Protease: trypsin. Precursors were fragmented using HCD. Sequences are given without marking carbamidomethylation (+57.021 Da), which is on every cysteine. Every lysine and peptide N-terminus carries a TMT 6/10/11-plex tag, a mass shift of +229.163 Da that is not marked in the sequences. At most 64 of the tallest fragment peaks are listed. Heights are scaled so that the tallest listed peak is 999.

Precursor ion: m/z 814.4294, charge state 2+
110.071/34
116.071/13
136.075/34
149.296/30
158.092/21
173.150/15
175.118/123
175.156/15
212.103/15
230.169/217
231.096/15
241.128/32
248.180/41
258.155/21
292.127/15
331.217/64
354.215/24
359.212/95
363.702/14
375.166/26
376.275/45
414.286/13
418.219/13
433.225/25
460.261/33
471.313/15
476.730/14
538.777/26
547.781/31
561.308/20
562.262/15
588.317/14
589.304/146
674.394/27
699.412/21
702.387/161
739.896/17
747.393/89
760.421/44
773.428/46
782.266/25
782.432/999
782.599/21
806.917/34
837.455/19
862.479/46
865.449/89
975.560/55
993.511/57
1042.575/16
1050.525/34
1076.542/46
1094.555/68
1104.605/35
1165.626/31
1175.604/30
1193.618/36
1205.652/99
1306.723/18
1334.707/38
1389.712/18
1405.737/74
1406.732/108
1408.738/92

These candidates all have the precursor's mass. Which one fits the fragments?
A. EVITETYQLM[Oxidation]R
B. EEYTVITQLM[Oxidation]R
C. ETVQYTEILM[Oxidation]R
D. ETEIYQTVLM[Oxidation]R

Best fit: D
Matching the b and y ions to the spectrum gives 4 for A, 4 for B, 5 for C and 9 for D.

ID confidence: 99%
Peaks accounted for: 136.075 [immonium Y], 158.092 [y1-NH3], 175.118 [y1], 230.169 [intact tag], 258.155 [y2-CH4SO], 331.217 [a1], 359.212 [b1], 460.261 [b2], 561.308 [a3], 589.304 [b3], 674.394 [a4], 699.412 [y6-CH4SO], 702.387 [b4], 782.432 [parent-CH4SO 2+], 837.455 [a5], 862.479 [y7-CH4SO], 865.449 [b5], 975.560 [y8-CH4SO], 993.511 [b6], 1076.542 [b7-H2O], 1094.555 [b7], 1104.605 [y9-CH4SO], 1165.626 [a8], 1175.604 [b8-H2O], 1193.618 [b8], 1205.652 [y10-CH4SO]